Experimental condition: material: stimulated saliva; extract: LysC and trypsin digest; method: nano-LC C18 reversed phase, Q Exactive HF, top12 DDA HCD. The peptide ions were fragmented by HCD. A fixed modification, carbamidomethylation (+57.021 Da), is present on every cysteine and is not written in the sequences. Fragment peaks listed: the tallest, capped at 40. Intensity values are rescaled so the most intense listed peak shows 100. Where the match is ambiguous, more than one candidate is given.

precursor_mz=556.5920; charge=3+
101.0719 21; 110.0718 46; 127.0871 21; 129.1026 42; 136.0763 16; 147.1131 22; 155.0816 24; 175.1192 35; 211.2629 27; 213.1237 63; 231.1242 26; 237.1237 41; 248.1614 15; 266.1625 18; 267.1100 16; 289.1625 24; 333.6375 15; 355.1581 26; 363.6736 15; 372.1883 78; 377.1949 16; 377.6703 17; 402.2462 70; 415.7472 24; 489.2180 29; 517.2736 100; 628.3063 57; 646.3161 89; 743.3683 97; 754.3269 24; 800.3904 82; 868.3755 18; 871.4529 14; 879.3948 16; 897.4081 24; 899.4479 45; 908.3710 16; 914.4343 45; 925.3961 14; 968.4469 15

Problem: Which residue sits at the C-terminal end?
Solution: Arginine, written R.

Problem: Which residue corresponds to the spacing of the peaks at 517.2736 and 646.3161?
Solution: They sit 129.0425 apart, and that matches glutamate (E) (residue mass 129.0426).

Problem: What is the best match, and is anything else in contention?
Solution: KHECQANGPEDLNR (prob. 99%)

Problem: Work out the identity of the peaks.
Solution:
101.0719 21 immonium Q; 110.0718 46 immonium H; 127.0871 21 internal GP-CO; 129.1026 42 ?; 136.0763 16 ?; 147.1131 22 ?; 155.0816 24 internal GP; 175.1192 35 y1; 211.2629 27 ?; 213.1237 63 ?; 231.1242 26 ?; 237.1237 41 ?; 248.1614 15 ?; 266.1625 18 b2; 267.1100 16 internal HE; 289.1625 24 y2; 333.6375 15 b5-NH3^2; 355.1581 26 ?; 363.6736 15 y6-NH3^2; 372.1883 78 y6^2; 377.1949 16 b3-H2O; 377.6703 17 b6^2; 402.2462 70 y3; 415.7472 24 ?; 489.2180 29 ?; 517.2736 100 y4; 628.3063 57 y5-H2O; 646.3161 89 y5; 743.3683 97 y6; 754.3269 24 b6; 800.3904 82 y7; 868.3755 18 b7; 871.4529 14 ?; 879.3948 16 ?; 897.4081 24 y8-NH3; 899.4479 45 ?; 908.3710 16 b8-NH3; 914.4343 45 y8; 925.3961 14 b8; 968.4469 15 y9-NH3

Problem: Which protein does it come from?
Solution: Destrin (DSTN, P60981), residues 132 to 145.

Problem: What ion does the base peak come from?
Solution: The ion at m/z 517.2736 is y4, corresponding to the last 4 residues (DLNR), charge 1+.

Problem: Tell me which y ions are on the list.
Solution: y1, y2, y3, y4, y5, y6, y7 and y8.

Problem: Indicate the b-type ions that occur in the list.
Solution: b2, b6, b7 and b8.